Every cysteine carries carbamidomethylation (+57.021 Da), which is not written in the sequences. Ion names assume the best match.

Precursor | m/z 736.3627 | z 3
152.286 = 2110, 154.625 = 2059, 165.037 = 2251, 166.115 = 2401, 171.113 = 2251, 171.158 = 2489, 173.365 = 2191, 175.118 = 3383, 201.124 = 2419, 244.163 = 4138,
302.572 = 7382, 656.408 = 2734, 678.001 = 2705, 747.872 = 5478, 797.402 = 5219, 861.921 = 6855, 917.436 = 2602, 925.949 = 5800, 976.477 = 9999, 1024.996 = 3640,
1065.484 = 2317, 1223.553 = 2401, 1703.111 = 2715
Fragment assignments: 175.12 y1, 166.12 y2²⁺, 747.87 y12²⁺, 797.40 y13²⁺, 861.92 y14²⁺, 925.95 y15²⁺, 976.48 y16²⁺, 1025.00 y17²⁺, 917.44 y15-NH3²⁺
ID: GTPTQEVMSEILQFEADRR
ID confidence: 90%
PTMs: none | Elemental formula: C93H151N27O33S | Monoisotopic mass: 2206.0688 Da | Explained intensity: 53% | Bond coverage: 8 of 18 | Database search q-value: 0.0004 | Source protein: V-type proton ATPase subunit (ASPBRDRAFT_203601, A0A1L9UW14) | Organism: Aspergillus brasiliensis | Observed mass: 2206.066 Da | Order not shown by the fragments: G1-T2, M8-D17

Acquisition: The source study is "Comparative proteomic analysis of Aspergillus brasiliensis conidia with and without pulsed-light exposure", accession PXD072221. Sample organism: Aspergillus brasiliensis CBS 101740. The proteins had been digested by trypsin. Spectra were acquired on Q Exactive HF.